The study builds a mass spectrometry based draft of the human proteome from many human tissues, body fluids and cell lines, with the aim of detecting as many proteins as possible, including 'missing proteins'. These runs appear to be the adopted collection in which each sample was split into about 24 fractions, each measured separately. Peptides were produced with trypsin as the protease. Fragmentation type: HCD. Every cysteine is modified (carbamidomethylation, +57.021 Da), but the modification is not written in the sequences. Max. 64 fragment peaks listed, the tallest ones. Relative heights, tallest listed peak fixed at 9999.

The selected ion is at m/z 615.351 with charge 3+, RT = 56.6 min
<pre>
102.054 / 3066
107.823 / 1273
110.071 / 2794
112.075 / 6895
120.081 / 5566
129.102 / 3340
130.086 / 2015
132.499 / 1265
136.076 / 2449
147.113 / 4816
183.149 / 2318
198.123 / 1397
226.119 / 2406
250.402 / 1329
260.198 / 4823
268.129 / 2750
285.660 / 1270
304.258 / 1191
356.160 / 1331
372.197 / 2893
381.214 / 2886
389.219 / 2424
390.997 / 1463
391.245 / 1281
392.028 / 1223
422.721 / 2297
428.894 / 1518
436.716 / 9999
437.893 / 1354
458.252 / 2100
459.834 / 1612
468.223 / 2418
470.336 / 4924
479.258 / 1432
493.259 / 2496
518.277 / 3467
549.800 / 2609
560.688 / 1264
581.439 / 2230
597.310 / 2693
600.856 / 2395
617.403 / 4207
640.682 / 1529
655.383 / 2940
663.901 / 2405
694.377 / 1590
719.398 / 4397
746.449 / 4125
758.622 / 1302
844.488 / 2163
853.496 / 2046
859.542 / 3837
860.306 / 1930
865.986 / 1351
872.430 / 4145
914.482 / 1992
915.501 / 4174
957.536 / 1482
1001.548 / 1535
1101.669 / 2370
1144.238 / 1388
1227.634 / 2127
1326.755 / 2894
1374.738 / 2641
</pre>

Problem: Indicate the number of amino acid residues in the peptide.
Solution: A total of 15 residues.

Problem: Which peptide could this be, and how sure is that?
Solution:
- (+42.01)-PQIHPQEIIEFPILK (confidence 99%)

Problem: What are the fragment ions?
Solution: {"102.054": "E immonium", "110.071": "H immonium", "112.075": "a1+", "120.081": "F immonium", "129.102": "y1-H2O+", "130.086": "y1-NH3+", "147.113": "y1+", "198.123": "int(PQ-CO)", "226.119": "int(PQ)", "260.198": "y2+", "268.129": "b2+", "372.197": "b6++", "381.214": "b3+", "436.716": "b7++", "470.336": "y4+", "493.259": "b8++", "518.277": "b4+", "549.800": "b9++", "597.310": "b5-H2O+", "617.403": "y5+", "655.383": "y11-NH3++", "746.449": "y6+", "844.488": "y14-NH3++", "859.542": "y7+", "872.430": "b7+", "1101.669": "y9+", "1227.634": "b10+", "1326.755": "y11+"}